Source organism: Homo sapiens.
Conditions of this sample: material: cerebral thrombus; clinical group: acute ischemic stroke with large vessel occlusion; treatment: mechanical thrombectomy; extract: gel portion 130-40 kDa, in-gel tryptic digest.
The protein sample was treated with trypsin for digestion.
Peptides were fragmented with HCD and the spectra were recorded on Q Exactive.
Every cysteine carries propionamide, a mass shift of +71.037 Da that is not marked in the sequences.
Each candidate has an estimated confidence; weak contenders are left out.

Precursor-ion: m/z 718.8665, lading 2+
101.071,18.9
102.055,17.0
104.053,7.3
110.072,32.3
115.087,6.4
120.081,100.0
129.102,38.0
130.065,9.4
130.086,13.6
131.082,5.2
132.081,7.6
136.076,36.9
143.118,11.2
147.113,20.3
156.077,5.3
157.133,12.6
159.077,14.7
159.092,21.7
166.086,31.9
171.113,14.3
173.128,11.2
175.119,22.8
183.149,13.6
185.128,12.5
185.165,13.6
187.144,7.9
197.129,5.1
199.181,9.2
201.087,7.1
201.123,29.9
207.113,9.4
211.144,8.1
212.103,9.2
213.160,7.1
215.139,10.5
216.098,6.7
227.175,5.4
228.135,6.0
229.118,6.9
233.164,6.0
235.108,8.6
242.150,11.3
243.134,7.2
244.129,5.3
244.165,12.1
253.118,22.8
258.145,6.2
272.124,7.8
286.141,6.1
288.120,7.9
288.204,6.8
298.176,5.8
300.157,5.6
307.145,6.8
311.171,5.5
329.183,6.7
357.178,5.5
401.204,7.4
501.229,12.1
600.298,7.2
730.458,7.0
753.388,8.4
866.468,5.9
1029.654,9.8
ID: DGVSAAVISAELASF, 80%
Matched peaks: 166.086 is y1; 253.118 is y2; 272.124 is b3; 501.229 is b6; 600.298 is b7; 235.108 is y2-H2O; 244.129 is a3; 242.150 is internal-AAV; 258.145 is internal-VSA; 288.120 is internal-SAE; 329.183 is internal-VSAA; 401.204 is internal-ISAE; 102.055 is Imm-E; 120.081 is Imm-F